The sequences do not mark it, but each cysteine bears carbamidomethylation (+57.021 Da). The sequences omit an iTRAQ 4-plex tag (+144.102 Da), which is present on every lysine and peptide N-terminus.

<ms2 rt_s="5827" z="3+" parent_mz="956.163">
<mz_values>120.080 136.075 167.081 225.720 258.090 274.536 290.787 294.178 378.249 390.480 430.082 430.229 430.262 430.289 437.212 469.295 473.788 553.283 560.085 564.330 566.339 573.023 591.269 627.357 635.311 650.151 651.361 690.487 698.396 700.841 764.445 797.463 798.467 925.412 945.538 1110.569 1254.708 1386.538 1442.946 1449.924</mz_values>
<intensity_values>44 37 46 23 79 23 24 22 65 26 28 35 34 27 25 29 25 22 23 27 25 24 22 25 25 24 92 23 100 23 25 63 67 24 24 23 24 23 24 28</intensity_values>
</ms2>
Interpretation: VPAGSAAVFPCIASGYPTPDISWSK (highly likely)
PTMs: only the fixed ones | Matched intensity: 37% | Backbone bonds with an ion: 8 of 24 | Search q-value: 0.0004 | Protein's organism: Homo sapiens | Observed mass: 2865.467 Da | Order taken from the database: V1-G4, S5-A6, F9-D20, S24-K25
Peak identities:
120.08 → immonium F
136.08 → immonium Y
378.25 → y2
469.30 → b4
564.33 → y3
627.36 → b6
651.36 → y4
698.40 → b7
764.45 → y5
797.46 → b8

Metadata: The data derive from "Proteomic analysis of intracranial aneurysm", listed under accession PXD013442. The biological source of the sample is Homo sapiens. Experimental condition: material: brain vessel tissue; groups in itraq mix: control and three intracranial aneurysm subgroups (pooled). The enzyme used for digestion was trypsin. The instrument was LTQ Orbitrap, and the fragmentation method was HCD.